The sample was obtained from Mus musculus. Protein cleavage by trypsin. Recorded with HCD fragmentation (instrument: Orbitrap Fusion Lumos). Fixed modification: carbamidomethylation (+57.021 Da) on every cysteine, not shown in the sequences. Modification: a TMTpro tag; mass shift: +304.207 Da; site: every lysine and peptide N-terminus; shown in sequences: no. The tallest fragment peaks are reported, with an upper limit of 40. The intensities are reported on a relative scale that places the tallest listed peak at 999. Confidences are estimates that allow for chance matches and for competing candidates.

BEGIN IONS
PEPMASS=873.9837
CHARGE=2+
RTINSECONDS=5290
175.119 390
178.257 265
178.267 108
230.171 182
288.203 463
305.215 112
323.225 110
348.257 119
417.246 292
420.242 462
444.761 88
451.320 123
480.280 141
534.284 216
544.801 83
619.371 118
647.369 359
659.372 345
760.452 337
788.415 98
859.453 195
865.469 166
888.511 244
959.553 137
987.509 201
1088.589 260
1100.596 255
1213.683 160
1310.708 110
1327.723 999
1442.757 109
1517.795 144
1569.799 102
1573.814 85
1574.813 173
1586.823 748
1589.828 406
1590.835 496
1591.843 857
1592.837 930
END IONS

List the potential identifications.
1. N(+0.98)NLLQAELEELR | 99%

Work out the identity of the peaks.
175.119 = y1; 288.203 = y2; 305.215 = whole tag; 417.246 = y3; 420.242 = b1; 534.284 = b2; 619.371 = a3; 647.369 = b3; 659.372 = y5; 760.452 = b4; 788.415 = y6; 859.453 = y7; 865.469 = precursor-NH3 2+; 888.511 = b5; 959.553 = b6; 987.509 = y8; 1088.589 = b7; 1100.596 = y9; 1213.683 = y10; 1327.723 = y11

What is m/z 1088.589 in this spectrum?
m/z 1088.589 corresponds to b7, i.e. the first 7 residues (NNLLQAE), charge 1+.

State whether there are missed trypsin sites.
No site was missed.